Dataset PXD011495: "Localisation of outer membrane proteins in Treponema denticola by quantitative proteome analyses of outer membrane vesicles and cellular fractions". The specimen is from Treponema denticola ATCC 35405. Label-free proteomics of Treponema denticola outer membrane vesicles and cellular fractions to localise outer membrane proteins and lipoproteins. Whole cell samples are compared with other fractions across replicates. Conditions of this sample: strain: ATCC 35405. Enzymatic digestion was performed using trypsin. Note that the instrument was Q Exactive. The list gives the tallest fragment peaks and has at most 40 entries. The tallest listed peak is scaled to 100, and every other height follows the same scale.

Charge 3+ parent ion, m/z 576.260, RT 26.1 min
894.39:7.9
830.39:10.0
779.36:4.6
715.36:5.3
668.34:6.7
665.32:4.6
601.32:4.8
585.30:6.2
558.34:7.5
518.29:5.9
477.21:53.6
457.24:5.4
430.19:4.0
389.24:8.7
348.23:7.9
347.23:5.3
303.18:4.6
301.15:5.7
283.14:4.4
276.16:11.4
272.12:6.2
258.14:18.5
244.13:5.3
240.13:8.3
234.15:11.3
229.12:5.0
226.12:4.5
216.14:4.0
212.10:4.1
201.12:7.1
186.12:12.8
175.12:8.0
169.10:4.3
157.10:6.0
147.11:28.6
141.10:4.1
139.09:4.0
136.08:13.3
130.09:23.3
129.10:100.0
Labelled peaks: 129.10 y1-18, 147.11 y1, 130.09 y1-17, 258.14 y2-18, 186.12 b2, 276.16 y2, 830.39 y7-64, 389.24 y3, 894.39 y7, 668.34 b8-18, 272.12 int DGV, 585.30 b7, 518.29 y4, 301.15 b3, 457.24 b5, 715.36 y6-64, 601.32 y5-64, 665.32 y5, 779.36 y6, 283.14 b3-18, 169.10 b2-17
Suggested sequence: GKDGVGATM(ox)DNM(ox)ELEK
How sure: 0.99
Elemental formula: C68H115N19O29S2
Explained intensity: 63%
Bonds covered: 11 of 15
Protein match: Elongation factor G 2 (fusA2, Q73NV3)
Location: 43-58
Protein's organism: Treponema denticola
Neutral mass: 1725.758 Da
Order not fixed by the main ion series: G1-K2, G4-V5, G6-A7, T8-M9